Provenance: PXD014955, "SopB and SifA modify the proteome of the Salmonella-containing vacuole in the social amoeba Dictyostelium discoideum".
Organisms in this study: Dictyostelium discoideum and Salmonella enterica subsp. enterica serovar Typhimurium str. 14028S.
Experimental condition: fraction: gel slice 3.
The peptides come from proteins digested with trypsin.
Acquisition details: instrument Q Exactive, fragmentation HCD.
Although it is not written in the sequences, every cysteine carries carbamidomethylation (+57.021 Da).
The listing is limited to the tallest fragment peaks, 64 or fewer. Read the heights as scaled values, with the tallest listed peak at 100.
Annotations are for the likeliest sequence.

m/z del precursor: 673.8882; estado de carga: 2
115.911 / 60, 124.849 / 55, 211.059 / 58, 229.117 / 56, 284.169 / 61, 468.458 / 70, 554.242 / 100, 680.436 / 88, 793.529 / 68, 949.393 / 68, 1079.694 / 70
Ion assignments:
- 284.169: y2
- 680.436: y6
- 793.529: y7
- 554.242: b5
- 229.117: LD internal
Putative IDs:
- [Gln->pyro-Glu]-QDVLDLLLGLHK | 0.90
Modified residues: cyclisation to pyroglutamate on the N-terminus
Molecular formula: C62H103N15O18
Precursor mass error: +1.0 ppm
Bonds covered: 3 of 11
Neutral mass: 1345.762 Da
Residues whose order the peaks leave open: Q1-D5, L7-L10, H11-K12